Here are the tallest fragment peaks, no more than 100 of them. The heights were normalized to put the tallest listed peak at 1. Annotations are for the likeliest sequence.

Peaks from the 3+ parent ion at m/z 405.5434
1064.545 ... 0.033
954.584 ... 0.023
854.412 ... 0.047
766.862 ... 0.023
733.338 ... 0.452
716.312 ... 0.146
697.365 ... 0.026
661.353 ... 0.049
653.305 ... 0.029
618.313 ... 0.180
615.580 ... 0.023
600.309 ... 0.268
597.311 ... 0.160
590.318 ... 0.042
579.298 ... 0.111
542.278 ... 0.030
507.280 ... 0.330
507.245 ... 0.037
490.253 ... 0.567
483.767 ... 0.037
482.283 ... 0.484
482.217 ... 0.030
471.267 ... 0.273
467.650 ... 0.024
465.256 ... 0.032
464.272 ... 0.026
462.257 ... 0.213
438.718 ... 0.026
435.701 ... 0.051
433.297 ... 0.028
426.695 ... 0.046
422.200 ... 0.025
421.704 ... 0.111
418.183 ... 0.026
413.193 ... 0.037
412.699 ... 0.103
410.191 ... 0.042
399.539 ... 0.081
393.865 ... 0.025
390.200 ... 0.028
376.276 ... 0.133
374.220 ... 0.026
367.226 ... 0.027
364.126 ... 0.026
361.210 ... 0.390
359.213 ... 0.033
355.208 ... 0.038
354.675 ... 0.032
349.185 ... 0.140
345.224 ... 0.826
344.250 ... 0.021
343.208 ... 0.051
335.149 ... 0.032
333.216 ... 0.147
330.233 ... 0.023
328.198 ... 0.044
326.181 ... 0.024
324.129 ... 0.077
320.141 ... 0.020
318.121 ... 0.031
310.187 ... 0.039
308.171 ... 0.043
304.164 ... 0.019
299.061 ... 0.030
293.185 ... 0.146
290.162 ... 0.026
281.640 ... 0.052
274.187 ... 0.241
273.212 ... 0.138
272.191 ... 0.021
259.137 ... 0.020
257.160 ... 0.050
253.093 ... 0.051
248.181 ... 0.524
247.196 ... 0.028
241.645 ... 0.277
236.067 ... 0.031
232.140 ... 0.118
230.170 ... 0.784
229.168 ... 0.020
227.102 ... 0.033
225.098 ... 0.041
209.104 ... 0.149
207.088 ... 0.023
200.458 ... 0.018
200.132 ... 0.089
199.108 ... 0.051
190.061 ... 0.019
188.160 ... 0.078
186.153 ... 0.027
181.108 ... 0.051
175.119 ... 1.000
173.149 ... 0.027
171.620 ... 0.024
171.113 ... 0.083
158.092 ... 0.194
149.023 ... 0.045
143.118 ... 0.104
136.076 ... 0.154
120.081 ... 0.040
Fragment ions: 143.118 internal AV-CO, 158.092 y1-NH3+, 171.113 internal AV, 175.119 y1+, 181.108 internal HA-CO, 209.104 internal HA, 225.098 internal DH-CO, 230.170 tag ion, 241.645 y4++, 253.093 internal DH, 257.160 y2-NH3+, 274.187 y2+, 308.171 internal HAV, 324.129 internal DHA, 328.198 y3-NH3+, 333.216 a1+, 345.224 y3+, 354.675 y6-NH3++, 361.210 b1+, 399.539 precursor-H2O+++, 426.695 b5-H2O++, 435.701 b5++, 462.257 a2+, 464.272 y4-H2O+, 465.256 y4-NH3+, 482.283 y4+, 490.253 b2+, 579.298 y5-H2O+, 590.318 a3+, 597.311 y5+, 618.313 b3+, 716.312 b4-NH3+, 733.338 b4+, 854.412 y7+
Possible sequences:
1. [+229.1629]-MEQDHAVR, very high
Molecular formula: C47[13C]4H84N15[15N]O16S
Calculated mass: 1213.6076 Da
Mass error: +0.6 ppm
Protein match: Serine/threonine-protein kinase 10 (STK10, O94804)
Location: 627-634
Taxon: Homo sapiens

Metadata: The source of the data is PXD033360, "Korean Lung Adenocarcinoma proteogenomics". Source species: Homo sapiens. The sample: material: lung tissue; clinical group: never-smoker lung adenocarcinoma without EGFR or ALK alteration; extract: tryptic peptides, high-pH reversed-phase fraction, global proteome; fraction: 14. The peptides result from digestion with trypsin. Fragmentation by HCD; spectra measured on Q Exactive.